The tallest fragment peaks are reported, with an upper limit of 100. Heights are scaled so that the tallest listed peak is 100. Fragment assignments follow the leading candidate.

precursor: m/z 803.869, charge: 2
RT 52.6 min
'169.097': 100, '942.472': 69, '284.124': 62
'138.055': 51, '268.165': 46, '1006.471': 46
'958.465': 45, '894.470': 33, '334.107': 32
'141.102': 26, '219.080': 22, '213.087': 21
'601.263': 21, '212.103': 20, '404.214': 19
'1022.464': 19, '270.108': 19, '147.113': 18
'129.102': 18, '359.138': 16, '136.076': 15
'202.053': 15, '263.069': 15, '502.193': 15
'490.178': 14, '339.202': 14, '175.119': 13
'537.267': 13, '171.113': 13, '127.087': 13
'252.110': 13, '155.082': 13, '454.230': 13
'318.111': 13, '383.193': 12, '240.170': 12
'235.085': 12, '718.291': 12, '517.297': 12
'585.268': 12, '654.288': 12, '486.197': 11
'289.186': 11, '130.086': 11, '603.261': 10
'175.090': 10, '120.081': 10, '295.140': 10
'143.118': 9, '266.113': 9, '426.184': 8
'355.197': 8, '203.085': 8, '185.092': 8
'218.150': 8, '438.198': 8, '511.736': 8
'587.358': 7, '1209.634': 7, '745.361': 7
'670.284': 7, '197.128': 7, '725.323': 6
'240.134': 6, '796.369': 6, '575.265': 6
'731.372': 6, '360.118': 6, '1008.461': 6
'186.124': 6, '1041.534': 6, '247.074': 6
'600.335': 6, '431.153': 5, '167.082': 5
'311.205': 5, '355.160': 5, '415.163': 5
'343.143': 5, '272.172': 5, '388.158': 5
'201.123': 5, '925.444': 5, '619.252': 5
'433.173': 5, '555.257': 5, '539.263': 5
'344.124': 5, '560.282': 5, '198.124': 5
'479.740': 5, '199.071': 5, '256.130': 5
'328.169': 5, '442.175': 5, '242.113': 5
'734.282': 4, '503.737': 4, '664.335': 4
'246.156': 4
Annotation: 147.113 [y1 +K]; 218.150 [y2 +A]; 289.186 [y3 +A]; 404.214 [y4 +D]; 517.297 [y5 +I]; 664.335 [y6 +M[+15.9949]]; 1006.471 [y9 +PNM]; 503.737 [y9 2+]; 219.080 [b2 +AM[+15.9949]]; 334.107 [b3 +D]; 431.153 [b4 +P]; 502.193 [b5 +A]; 601.263 [b6 +V]; 129.102 [y1-H2O]; 130.086 [y1-NH3]; 201.123 [y2-NH3]; 600.335 [y6-CH4SO]; 731.372 [y7-CH4SO]; 942.472 [y9-CH4SO]; 1041.534 [y10-CH4SO]; 1209.634 [y12-CH4SO]; 155.082 [b2-CH4SO]; 270.108 [b3-CH4SO]; 438.198 [b5-CH4SO]; 537.267 [b6-CH4SO]
Putative IDs:
1. AM[+15.9949]DPAVPNMM[+15.9949]IDAAK (85%)
2. AM[+15.9949]DPAVPNM[+15.9949]MIDAAK (10%)
Modifications: oxidation on M2 and oxidation on M10
Molecular formula: C66H111N17O23S3
Calculated mass: 1605.7201 Da
Cleavages seen: 11 of 14
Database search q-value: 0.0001
Protein: Protein diaphanous homolog 1 (DIAPH1, O60610)
Protein positions: 247-261
Precursor neutral mass: 1605.723 Da
Order taken from the database: A1-M2, P7-M9

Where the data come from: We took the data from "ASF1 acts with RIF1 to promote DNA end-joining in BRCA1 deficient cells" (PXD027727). Species sampled: Homo sapiens. Sample details: strain: HEK293T; material: cells; genotype: overexpression of SFB-tagged ASF1B; treatment: bait: SFB-ASF1B; extract: tandem affinity purification. Digest: trypsin. How were the spectra acquired? On Q Exactive HF, using HCD.